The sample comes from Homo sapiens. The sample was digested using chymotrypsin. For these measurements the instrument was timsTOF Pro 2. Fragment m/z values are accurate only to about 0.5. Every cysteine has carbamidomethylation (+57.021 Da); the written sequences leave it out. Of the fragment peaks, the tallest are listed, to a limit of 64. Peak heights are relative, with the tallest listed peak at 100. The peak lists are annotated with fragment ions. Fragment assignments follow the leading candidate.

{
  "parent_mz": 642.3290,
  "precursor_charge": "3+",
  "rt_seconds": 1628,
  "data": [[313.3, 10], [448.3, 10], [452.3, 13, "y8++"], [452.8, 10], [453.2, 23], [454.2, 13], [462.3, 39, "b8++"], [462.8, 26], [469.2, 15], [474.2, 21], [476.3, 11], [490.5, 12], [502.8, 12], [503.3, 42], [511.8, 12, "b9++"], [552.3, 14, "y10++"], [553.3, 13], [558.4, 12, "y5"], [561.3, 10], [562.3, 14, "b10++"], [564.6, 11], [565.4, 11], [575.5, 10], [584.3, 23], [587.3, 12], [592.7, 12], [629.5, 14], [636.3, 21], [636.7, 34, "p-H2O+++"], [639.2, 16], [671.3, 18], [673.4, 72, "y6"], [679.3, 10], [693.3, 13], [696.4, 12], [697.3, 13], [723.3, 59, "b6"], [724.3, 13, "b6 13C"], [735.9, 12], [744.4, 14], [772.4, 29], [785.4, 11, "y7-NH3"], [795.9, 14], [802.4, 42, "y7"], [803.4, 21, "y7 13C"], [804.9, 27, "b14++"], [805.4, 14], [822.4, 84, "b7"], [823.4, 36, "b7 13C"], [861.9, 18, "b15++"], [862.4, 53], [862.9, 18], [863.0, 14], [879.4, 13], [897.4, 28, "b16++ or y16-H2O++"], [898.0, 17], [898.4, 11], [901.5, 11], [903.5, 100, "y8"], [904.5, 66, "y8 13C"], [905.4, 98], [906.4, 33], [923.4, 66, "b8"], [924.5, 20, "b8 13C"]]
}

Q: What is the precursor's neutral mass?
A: 1923.965 Da, which is the difference m/z − 1.00728 multiplied by 3.

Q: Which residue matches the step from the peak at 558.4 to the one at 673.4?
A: Observed difference: 115.0. Matching residue: aspartate (D). Residue mass: 115.0.

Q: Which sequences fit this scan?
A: ILHDDEVTVTEDKINAL (confidence 0.99)

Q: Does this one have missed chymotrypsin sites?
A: After L2; 1 in total.